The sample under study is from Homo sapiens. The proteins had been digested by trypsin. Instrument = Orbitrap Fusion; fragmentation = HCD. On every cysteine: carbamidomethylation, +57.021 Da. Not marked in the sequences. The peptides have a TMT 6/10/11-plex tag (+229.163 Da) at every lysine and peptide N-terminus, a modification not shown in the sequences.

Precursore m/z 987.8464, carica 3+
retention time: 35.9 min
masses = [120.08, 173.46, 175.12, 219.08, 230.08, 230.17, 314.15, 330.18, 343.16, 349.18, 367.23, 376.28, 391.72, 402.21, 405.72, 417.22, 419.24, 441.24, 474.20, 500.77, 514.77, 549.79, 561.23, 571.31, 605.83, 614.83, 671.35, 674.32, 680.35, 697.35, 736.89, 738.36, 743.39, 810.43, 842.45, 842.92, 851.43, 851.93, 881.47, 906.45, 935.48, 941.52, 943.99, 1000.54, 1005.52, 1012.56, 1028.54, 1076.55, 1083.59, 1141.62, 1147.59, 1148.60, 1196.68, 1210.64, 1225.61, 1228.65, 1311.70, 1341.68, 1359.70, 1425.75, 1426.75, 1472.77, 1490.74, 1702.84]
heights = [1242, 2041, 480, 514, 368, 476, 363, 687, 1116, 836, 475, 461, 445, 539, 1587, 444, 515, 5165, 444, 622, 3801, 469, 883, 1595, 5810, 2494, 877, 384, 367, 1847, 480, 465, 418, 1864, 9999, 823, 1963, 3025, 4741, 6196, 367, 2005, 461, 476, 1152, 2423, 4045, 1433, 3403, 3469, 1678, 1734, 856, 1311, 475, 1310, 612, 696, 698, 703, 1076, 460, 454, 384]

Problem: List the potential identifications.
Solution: HSQDLAFLSMLNDIAAVPATAM(+15.99)PFR
Confidence: high, 99%

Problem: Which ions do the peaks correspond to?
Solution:
imm. F 120.08
y1 175.12
internal SM 219.08
internal ND 230.08
cleaved tag 230.17
internal LND 343.16
b4(2+) 349.18
b1 367.23
y3-NH3 402.21
b5(2+) 405.72
y3 419.24
b6(2+) 441.24
internal MLND 474.20
b7(2+) 514.77
b8(2+) 571.31
b9-H2O(2+) 605.83
b9(2+) 614.83
b10-H2O(2+) 671.35
b10(2+) 680.35
b4 697.35
b11(2+) 736.89
y6 738.36
b5 810.43
y8-CH4SO 842.45
b13-NH3(2+) 842.92
b13(2+) 851.43
b13(2+) 13C 851.93
b6 881.47
y8 906.45
y9-CH4SO 941.52
a7 1000.54
y9 1005.52
y10-CH4SO 1012.56
b7 1028.54
y10 1076.55
y11-CH4SO 1083.59
b8 1141.62
y11 1147.59
y11 13C 1148.60
y12-CH4SO 1196.68
b9-H2O 1210.64
b9 1228.65
y13-CH4SO 1311.70
b10-H2O 1341.68
b10 1359.70
y14-CH4SO 1425.75
y14-CH4SO 13C 1426.75
b11 1472.77

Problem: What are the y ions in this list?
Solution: y1, y3, y6, y8, y9, y10 and y11.

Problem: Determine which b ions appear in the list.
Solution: b1, b4, b5, b6, b7, b8, b9, b10, b11 and b13.